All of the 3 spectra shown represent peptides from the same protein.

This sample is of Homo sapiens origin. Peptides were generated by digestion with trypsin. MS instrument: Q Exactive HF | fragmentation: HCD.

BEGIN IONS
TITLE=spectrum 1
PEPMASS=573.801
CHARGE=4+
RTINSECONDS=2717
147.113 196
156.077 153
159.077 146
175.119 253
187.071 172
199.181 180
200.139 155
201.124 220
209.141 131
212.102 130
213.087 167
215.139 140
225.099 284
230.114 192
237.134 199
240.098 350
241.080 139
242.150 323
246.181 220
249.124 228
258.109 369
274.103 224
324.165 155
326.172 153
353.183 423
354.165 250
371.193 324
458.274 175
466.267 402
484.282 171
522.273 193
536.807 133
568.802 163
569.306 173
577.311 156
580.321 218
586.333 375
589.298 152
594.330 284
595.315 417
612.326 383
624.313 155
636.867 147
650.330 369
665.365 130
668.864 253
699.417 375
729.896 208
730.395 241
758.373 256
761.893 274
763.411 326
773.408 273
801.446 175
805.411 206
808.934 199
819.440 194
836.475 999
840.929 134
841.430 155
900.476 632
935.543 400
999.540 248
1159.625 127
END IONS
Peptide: QEILQASGELSHVHIQSM[+15.9949]LR
Certainty: 99%
Ions assigned: 175.119 y1 | 522.273 y4 | 650.330 y5 | 763.411 y6 | 900.476 y7 | 999.540 y8 | 568.802 y9^2 | 668.864 y11^2 | 761.893 y13^2 | 805.411 y14^2 | 840.929 y15^2 | 258.109 b2 | 371.193 b3 | 484.282 b4 | 458.274 y4-64 | 586.333 y5-64 | 699.417 y6-64 | 836.475 y7-64 | 935.543 y8-64 | 536.807 y9-64^2 | 636.867 y11-64^2 | 729.896 y13-64^2 | 773.408 y14-64^2 | 808.934 y15-64^2 | 240.098 b2-18 | 241.080 b2-17 | 353.183 b3-18 | 354.165 b3-17 | 466.267 b4-18 | 594.330 b5-18 | 595.315 b5-17 | 665.365 b6-18 | 230.114 a2 | 569.306 precursor-18^4 | 159.077 internal AS | 187.071 internal GE | 201.124 internal LS | 209.141 internal HV-28 | 225.099 internal SH | 237.134 internal HV | 242.150 internal LQ | 274.103 internal SGE | 324.165 internal SHV | 730.395 y13-64^2 iso1 | 841.430 y15^2 iso1

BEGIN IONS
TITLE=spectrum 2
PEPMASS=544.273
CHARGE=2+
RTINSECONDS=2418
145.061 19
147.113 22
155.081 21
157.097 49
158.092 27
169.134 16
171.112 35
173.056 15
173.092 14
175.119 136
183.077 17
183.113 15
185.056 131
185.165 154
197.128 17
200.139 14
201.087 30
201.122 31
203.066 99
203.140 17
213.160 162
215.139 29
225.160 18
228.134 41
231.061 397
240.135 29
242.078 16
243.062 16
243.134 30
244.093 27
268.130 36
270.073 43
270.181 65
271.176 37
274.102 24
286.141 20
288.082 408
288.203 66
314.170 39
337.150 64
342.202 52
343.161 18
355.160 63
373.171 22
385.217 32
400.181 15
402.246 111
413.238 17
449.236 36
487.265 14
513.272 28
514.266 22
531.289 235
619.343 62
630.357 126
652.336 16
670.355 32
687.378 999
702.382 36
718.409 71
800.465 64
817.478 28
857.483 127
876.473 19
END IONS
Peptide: DDGLGVENLR
Certainty: 99%
Ions assigned: 175.119 y1 | 288.203 y2 | 402.246 y3 | 531.289 y4 | 630.357 y5 | 687.378 y6 | 800.465 y7 | 857.483 y8 | 231.061 b2 | 288.082 b3 | 158.092 y1-17 | 271.176 y2-17 | 385.217 y3-17 | 514.266 y4-17 | 670.355 y6-17 | 270.073 b3-18 | 203.066 a2 | 145.061 internal DG-28 | 157.097 internal GV | 171.112 internal GL | 173.056 internal DG | 200.139 internal NL-28 | 228.134 internal NL | 244.093 internal EN | 270.181 internal LGV | 286.141 internal DGL | 343.161 internal VEN | 400.181 internal GVEN

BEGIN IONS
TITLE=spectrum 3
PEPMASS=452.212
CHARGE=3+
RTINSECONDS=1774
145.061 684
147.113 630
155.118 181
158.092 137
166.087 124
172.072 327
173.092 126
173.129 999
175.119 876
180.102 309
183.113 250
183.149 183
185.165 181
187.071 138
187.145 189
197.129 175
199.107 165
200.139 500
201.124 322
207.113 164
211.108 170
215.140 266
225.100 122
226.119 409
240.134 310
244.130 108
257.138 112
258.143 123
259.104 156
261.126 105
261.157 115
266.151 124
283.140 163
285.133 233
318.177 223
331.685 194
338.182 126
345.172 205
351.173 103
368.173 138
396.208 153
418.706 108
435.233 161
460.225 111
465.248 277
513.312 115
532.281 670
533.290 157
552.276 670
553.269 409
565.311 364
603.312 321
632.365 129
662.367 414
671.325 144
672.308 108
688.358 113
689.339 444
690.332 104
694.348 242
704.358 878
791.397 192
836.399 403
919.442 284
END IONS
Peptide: SGNIM[+15.9949]FHSFGNK
Certainty: 99%
Ions assigned: 147.113 y1 | 261.157 y2 | 318.177 y3 | 465.248 y4 | 552.276 y5 | 689.339 y6 | 345.172 y6^2 | 836.399 y7 | 418.706 y7^2 | 145.061 b2 | 259.104 b3 | 244.130 y2-17 | 671.325 y6-18 | 672.308 y6-17 | 919.442 y8-64

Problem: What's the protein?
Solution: Acetyl-CoA carboxylase 2 (ACACB, O00763).